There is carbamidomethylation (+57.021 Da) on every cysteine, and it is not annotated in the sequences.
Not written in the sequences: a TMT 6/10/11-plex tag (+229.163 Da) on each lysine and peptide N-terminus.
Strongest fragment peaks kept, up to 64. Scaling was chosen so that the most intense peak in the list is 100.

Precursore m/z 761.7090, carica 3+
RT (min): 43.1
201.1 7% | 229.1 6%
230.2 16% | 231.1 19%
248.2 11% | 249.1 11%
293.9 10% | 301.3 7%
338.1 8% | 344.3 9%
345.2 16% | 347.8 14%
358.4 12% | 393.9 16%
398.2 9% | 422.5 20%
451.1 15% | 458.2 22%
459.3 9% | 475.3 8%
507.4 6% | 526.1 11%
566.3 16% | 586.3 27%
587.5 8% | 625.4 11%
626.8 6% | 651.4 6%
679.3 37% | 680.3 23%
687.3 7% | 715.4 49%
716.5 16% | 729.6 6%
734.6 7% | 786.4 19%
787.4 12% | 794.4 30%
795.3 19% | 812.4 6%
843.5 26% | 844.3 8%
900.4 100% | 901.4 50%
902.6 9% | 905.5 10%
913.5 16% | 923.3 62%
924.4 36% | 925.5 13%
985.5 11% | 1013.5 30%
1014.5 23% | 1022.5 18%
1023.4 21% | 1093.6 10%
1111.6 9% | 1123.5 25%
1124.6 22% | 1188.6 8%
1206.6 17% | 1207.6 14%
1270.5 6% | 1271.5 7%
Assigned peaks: y2 (338.1); b1 (345.2); b5++ (393.9); b2 (458.2); b2 iso1 (459.3); b8++ (507.4); y4 (566.3); b3 (586.3); y10-H2O++ (626.8); y5 (679.3); a4 (687.3); b4 (715.4); b4 iso1 (716.5); b5 (786.4); b5 iso1 (787.4); y6 (794.4); y6 iso1 (795.3); b6 (843.5); b6 iso1 (844.3); b7 (900.4); b7 iso1 (901.4); y16++ (913.5); y7 (923.3); y7 iso1 (924.4); a8 (985.5); b8 (1013.5); b8 iso1 (1014.5); y8 (1022.5); y9 (1123.5); y9 iso1 (1124.6); y10 (1270.5)
Top candidate: DIQEAGGIM[Oxidation]TVEDLNNYR
Chance of being right: 0.99
Modified residues: oxidation on M9; Theoretical neutral mass: 2282.1052 Da; Cleavages seen: 15 of 17; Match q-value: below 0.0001; Taxon: Mus musculus; Observed mass: 2282.105 Da; Order not fixed by the main ion series: Y17-R18

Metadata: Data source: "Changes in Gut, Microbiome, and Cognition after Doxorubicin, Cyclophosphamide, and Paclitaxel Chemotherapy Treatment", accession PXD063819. Organism of origin: Mus musculus. Protease: trypsin. Data were collected on Orbitrap Eclipse. Low-resolution MS/MS; allow 0.5 m/z on fragment masses.